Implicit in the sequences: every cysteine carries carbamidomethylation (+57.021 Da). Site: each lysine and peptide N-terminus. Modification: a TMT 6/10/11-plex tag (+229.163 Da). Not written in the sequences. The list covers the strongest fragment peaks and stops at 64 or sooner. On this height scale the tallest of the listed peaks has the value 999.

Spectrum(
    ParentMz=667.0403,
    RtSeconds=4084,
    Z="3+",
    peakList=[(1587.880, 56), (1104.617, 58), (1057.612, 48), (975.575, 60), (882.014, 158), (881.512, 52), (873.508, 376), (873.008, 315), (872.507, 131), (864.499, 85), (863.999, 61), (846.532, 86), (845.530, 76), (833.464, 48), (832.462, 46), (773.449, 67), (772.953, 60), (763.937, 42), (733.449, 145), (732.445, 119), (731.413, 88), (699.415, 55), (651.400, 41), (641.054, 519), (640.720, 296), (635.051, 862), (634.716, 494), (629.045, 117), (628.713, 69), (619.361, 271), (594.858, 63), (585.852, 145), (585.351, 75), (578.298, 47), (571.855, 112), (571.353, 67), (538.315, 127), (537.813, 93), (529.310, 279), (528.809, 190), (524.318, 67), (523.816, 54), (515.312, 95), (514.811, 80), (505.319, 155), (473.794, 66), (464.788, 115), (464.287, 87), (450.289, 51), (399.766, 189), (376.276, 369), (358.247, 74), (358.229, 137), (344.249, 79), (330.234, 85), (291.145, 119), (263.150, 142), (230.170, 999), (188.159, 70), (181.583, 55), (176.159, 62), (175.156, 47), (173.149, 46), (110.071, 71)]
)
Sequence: QKT(+79.97)EELLNEK (prob. 99%)
Modifications: phosphorylation on T3
Formula: C76[13C]12H151N17[15N]3O29P
Mass error: -0.8 ppm
Intensity explained: 30%
From protein: Uncharacterized protein (PF3D7_1146200, Q8IHQ6)
Precursor neutral mass: 1998.099 Da
Order not fixed by the main ion series: T3-E5
Ion assignments: 376.276: y1+, 505.319: y2+, 619.361: y3+, 732.445: y4+, 845.530: y5+, 358.229: b1+, 358.247: b2++, 399.766: b3-H3PO4++, 464.287: b4-H3PO4++, 528.809: b5-H3PO4++, 585.351: b6-H3PO4++, 330.234: a1+, 230.170: cleaved tag

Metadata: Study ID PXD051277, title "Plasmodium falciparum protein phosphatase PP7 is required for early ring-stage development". Source species: Plasmodium falciparum 3D7. The protein sample was treated with trypsin for digestion. Acquired on Orbitrap Eclipse with HCD.